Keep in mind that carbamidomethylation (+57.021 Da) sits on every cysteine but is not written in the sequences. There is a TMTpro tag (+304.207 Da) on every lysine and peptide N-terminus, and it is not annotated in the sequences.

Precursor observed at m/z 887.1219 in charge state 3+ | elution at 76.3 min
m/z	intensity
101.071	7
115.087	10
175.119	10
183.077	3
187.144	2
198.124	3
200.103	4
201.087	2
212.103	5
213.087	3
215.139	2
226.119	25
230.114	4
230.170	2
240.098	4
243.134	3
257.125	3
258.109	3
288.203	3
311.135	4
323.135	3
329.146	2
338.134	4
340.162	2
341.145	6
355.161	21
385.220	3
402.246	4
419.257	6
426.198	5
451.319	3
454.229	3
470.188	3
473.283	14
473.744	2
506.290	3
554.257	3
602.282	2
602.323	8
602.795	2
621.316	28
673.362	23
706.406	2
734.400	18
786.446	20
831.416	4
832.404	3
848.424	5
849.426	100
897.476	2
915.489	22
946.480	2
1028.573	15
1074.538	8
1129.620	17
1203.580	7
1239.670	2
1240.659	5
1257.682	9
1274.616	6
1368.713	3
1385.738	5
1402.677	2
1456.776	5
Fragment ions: y1 +R at 175.119, y2 +L at 288.203, y3 +N at 402.246, y4 +A at 473.283, y5 +E at 602.323, y6 +A at 673.362, y7 +I at 786.446, y8 +E at 915.489, y9 +L at 1028.573, y10 +T at 1129.620, y11 +Q at 1257.682, y12 +Q at 1385.738, y13 +A at 1456.776, b1 +N at 419.257, b2 +S at 506.290, b3 +D at 621.316, b4 +I at 734.400, b5 +D at 849.426, b6 +P at 946.480, b7 +Q at 1074.538, b8 +E at 1203.580, b9 +A at 1274.616, b10 +Q at 1402.677, y3-NH3 at 385.220, y8-H2O at 897.476, y11-H2O at 1239.670, y11-NH3 at 1240.659, y12-NH3 at 1368.713, b5-H2O at 831.416, b5-NH3 at 832.404, a4 at 706.406, int(EA-H2O) at 183.077, int(TL-CO) at 187.144, int(PQ-CO) at 198.124, int(AQ) at 200.103, int(EA) at 201.087, int(QT-H2O) at 212.103, int(DP) at 213.087, int(TL) at 215.139, int(PQ) at 226.119, int(QT) at 230.114, int(QE-H2O) at 240.098, int(LE) at 243.134, int(QQ) at 257.125, int(QE) at 258.109, int(QEA-H2O) at 311.135, int(QEA) at 329.146, int(DPQ) at 341.145, int(PQE) at 355.161, int(PQEA) at 426.198, int(IDPQ) at 454.229, int(DPQE) at 470.188, int(PQEAQ) at 554.257, imm(Q) at 101.071
Rank 1: NSDIDPQEAQQTLEIAEANLR
Probability correct: 99%
Modified residues: only the fixed ones
Matched intensity: 93%
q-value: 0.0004
Protein match: ATP synthase epsilon chain, chloroplastic (atpE, P09468)
Measured neutral mass: 2658.344 Da

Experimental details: Sample species: Arabidopsis thaliana. Sample details: material: seedlings; medium: MS solid medium. Peptides were produced with trypsin as the protease. Instrument = Q Exactive HF; fragmentation = HCD.